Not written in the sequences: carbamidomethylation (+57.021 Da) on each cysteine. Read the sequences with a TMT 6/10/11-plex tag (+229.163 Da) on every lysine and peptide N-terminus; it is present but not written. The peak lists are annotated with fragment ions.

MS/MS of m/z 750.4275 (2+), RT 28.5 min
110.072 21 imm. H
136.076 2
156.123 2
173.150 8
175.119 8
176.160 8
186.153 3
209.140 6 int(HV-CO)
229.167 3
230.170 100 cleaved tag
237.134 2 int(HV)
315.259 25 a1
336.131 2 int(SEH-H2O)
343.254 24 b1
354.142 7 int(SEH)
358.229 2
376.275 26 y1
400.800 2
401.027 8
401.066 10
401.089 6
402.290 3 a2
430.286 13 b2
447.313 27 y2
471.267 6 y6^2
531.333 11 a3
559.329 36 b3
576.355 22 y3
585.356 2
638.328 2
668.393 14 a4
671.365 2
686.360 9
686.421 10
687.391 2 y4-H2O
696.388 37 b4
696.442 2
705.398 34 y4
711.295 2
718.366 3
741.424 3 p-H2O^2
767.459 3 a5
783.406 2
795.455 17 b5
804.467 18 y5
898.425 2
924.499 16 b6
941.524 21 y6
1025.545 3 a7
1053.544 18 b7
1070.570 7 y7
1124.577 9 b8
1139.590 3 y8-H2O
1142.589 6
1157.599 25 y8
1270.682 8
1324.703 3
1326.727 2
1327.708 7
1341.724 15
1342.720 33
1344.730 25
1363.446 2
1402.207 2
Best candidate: ISEHVEEAK
Estimated confidence: near certain
Alternative assignments: n/a
Modified residues: only the fixed ones
Explained intensity: 74%
Bond coverage: 8 of 8
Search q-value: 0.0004
Residues the ladder does not order: none

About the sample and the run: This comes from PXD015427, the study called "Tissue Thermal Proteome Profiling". This sample is of Rattus norvegicus origin. Protein cleavage by trypsin. Spectra were acquired by HCD fragmentation; the instrument was Q Exactive.